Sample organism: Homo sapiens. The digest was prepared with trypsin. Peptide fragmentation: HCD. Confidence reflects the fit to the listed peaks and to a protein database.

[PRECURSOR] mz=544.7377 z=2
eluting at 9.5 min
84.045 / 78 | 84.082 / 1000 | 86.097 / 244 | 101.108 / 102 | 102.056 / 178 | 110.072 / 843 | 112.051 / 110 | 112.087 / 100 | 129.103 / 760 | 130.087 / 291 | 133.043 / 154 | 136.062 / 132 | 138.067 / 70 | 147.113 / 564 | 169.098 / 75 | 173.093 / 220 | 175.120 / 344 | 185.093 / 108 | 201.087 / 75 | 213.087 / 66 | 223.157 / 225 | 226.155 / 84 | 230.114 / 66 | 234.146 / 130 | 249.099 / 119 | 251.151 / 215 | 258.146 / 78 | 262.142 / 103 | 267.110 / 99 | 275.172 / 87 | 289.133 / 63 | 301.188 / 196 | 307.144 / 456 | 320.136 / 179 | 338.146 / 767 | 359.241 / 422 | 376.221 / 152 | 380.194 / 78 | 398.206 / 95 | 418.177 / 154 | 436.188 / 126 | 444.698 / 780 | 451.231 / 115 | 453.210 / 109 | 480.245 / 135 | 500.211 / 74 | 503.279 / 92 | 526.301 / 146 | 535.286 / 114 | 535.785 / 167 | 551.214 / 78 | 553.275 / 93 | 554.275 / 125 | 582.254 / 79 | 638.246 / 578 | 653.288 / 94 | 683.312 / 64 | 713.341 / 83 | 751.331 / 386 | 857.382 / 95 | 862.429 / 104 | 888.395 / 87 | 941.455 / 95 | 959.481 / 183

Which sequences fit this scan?
AEHISDEC(+57.02)K
Match confidence: high

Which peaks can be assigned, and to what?
84.045 = immonium E-18; 84.082 = immonium K-17; 86.097 = immonium L/I; 101.108 = immonium K; 102.056 = immonium E; 110.072 = immonium H; 129.103 = y1-18; 130.087 = y1-17; 133.043 = immonium C(cam); 147.113 = y1; 173.093 = a2; 201.087 = b2; 223.157 = int(HI-28); 249.099 = int(EH-18); 251.151 = int(HI); 267.110 = int(EH); 289.133 = y2-18; 307.144 = y2; 320.136 = b3-18; 338.146 = b3; 380.194 = int(EHI); 418.177 = y3-18; 436.188 = y3; 444.698 = y7^2; 451.231 = b4; 453.210 = int(HISD); 500.211 = y8-18^2; 551.214 = y4; 638.246 = y5; 653.288 = b6; 751.331 = y6; 888.395 = y7